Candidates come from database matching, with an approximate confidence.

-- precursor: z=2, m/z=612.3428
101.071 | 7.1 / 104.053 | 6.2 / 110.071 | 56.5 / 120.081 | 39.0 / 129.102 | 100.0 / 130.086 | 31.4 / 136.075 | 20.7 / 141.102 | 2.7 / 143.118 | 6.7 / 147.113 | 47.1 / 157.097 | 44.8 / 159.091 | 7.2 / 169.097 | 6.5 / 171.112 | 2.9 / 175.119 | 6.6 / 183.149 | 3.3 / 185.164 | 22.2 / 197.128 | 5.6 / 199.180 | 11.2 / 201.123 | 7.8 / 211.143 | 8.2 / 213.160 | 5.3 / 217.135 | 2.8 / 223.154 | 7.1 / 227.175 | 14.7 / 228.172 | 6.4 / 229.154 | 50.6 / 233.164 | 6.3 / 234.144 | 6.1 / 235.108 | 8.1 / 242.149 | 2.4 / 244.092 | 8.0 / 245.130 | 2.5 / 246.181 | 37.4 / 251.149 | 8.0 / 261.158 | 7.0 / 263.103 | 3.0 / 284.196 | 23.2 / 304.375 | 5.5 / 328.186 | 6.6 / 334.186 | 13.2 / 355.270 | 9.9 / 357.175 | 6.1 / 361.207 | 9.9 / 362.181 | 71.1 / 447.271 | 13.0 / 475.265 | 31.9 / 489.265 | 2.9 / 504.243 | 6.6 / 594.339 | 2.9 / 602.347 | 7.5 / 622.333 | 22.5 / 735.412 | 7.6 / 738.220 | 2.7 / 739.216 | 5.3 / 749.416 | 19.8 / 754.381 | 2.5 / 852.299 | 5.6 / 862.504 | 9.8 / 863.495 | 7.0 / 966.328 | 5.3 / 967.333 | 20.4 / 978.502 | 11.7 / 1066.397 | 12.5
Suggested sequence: (pyro)-QLHLFLQDVK (confidence 99%)
Mods: cyclisation to pyroglutamate on the N-terminus
Chemical formula: C58H90N14O15
Error: +0.0 ppm
Matched intensity: 68%
Backbone bonds with an ion: 7 of 9
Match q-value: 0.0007
Order not fixed by the main ion series: Q1-H3
Explained peaks: 101.071: immonium Q; 110.071: immonium H; 120.081: immonium F; 129.102: y1-H2O; 130.086: y1-NH3; 147.113: y1; 197.128: a2; 223.154: LH-CO internal; 228.172: y2-H2O; 229.154: y2-NH3; 233.164: LF-CO internal; 242.149: LQ internal; 244.092: QD internal; 246.181: y2; 251.149: LH internal; 261.158: LF internal; 334.186: a3; 357.175: LQD internal; 361.207: y3; 362.181: b3; 447.271: a4; 475.265: b4; 489.265: y4; 504.243: FLQD internal; 594.339: a5; 602.347: y5; 622.333: b5; 735.412: b6; 749.416: y6; 862.504: y7; 978.502: b8

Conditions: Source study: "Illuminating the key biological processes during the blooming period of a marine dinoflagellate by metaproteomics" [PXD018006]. Taxon: Prorocentrum donghaiense. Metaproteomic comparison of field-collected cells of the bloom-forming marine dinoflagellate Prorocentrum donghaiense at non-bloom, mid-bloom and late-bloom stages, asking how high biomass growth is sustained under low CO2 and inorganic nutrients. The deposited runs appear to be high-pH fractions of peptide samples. Sample details: material: cells (field phytoplankton); setting: coastal sea, dinoflagellate bloom area; extract: tryptic peptides, high-pH reversed-phase fraction. Digested with trypsin. These are HCD spectra acquired on Q Exactive HF.